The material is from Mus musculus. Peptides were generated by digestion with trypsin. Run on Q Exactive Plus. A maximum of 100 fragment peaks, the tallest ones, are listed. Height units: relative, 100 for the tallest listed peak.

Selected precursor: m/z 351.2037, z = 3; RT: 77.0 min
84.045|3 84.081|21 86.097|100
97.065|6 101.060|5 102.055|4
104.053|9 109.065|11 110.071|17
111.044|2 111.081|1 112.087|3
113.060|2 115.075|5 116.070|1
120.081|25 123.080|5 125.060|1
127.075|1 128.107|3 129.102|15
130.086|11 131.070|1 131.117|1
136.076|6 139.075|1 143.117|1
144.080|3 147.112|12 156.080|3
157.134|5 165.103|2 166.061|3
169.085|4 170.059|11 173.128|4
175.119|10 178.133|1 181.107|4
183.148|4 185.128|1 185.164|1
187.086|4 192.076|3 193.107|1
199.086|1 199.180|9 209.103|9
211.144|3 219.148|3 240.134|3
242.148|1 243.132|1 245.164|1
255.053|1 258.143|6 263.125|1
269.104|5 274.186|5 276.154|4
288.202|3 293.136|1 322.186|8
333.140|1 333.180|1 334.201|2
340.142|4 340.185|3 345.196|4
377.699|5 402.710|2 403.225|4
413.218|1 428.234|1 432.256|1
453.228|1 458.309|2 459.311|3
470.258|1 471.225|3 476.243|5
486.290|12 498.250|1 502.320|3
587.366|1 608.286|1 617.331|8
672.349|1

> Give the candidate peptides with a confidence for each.
LLAHMPLEK
Estimated confidence: confident

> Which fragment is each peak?
ion	m/z
immonium L/I	86.097
immonium K-NH3	84.081
immonium H	110.071
y1-H2O+	129.102
y4+	486.290
y1+	147.112
y1-NH3+	130.086
a2+	199.180
int. AH	209.103
immonium M	104.053
y5+	617.331
int. LAH	322.186
y2-H2O+	258.143
int. LA-CO	157.134
y6++	377.699
int. HM	269.104
int. AHM	340.142
y2+	276.154
immonium E	102.055
int. PL-CO	183.148
p-H2O+++	345.196
int. AH-CO	181.107
int. PL	211.144
int. MPLE	471.225
immonium E-H2O	84.045
int. PLE	340.185
y7++	413.218
int. LAHM	453.228
int. LA	185.128
int. LE	243.132